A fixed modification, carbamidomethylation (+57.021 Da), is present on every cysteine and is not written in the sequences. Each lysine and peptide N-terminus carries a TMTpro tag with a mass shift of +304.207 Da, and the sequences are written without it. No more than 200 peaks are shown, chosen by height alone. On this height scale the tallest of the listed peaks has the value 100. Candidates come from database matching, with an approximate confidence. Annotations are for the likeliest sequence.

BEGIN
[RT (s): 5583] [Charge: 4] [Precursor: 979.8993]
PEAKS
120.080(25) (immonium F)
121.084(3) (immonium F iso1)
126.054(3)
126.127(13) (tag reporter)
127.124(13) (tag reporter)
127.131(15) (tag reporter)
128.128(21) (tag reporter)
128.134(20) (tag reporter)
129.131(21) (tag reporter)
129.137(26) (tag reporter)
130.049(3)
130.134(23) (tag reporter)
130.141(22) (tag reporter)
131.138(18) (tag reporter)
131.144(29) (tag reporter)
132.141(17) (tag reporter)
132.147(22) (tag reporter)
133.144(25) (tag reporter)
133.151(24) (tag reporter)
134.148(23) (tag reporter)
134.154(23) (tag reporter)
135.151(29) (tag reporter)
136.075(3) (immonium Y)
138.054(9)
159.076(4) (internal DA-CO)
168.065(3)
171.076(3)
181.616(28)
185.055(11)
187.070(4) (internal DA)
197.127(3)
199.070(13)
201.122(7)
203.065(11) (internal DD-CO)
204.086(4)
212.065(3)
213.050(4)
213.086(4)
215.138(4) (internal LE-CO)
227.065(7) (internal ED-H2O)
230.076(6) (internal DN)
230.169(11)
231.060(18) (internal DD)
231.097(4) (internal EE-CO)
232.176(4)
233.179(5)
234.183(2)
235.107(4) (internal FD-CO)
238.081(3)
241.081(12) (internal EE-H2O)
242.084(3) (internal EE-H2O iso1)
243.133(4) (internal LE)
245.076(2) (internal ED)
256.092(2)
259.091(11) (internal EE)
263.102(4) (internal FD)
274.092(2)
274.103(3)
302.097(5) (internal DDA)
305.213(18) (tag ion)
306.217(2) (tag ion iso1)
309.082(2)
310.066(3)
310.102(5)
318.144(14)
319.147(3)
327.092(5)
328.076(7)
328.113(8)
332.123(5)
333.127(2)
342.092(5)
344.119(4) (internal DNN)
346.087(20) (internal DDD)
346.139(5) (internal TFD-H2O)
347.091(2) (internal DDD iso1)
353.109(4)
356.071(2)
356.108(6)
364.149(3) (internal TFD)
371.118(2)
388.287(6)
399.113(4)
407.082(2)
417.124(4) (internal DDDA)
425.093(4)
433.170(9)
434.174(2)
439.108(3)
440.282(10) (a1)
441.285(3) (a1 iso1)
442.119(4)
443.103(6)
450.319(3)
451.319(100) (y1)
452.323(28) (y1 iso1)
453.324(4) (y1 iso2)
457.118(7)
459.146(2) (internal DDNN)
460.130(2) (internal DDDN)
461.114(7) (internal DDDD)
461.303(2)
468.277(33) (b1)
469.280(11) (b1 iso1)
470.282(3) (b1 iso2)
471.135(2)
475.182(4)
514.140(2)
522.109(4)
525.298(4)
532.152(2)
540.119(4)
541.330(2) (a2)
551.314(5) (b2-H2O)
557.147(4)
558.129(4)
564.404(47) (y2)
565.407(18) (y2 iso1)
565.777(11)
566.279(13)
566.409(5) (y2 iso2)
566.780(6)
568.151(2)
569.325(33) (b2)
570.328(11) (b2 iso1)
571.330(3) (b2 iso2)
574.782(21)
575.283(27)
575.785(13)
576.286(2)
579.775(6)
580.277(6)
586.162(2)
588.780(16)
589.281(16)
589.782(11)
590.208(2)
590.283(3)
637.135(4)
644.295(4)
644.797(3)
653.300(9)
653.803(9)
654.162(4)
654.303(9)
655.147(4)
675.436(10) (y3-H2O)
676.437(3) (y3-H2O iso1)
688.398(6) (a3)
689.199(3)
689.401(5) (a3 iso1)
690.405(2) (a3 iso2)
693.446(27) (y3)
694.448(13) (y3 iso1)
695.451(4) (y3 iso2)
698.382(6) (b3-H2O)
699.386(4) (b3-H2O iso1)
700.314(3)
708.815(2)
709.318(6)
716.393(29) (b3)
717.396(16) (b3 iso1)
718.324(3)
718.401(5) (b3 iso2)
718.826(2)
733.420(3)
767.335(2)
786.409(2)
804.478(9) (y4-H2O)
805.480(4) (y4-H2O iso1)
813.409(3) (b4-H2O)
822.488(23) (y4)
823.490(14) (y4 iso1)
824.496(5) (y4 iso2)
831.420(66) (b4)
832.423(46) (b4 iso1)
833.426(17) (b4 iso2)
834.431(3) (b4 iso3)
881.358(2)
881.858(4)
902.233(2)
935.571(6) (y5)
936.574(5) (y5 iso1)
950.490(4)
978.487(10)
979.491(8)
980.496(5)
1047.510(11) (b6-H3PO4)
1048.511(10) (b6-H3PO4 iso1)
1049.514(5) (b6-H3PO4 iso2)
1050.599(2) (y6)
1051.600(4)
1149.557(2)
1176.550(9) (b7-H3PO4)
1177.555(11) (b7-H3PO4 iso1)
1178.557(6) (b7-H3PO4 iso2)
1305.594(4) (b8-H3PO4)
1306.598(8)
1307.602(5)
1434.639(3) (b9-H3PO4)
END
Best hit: YTFDFS(ph)EEEDDDADDDDDDNNDLEELK
Confidence: 99%
Chemical formula: C148[13C]14H233N32[15N]4O74P
Calculated monoisotopic mass: 3915.5664 Da
Precursor error: +0.4 ppm
Share of listed intensity explained: 69%
Bonds covered: 10 of 26
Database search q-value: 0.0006
Taxon: Homo sapiens
Precursor neutral mass: 3915.568 Da
Order not shown by the fragments: F5-N21

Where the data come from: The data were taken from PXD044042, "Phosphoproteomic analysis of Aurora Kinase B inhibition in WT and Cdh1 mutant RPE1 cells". The sample analysed here came from Homo sapiens. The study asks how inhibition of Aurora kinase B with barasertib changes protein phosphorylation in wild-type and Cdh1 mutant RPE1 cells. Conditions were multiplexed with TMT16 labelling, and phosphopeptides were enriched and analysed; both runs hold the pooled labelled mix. Conditions of this sample: strain: RPE1; material: cells; tmt mix: wild type and Cdh1 mutant, barasertib and untreated. Protease: trypsin. Which instrument and fragmentation? Orbitrap Eclipse and HCD.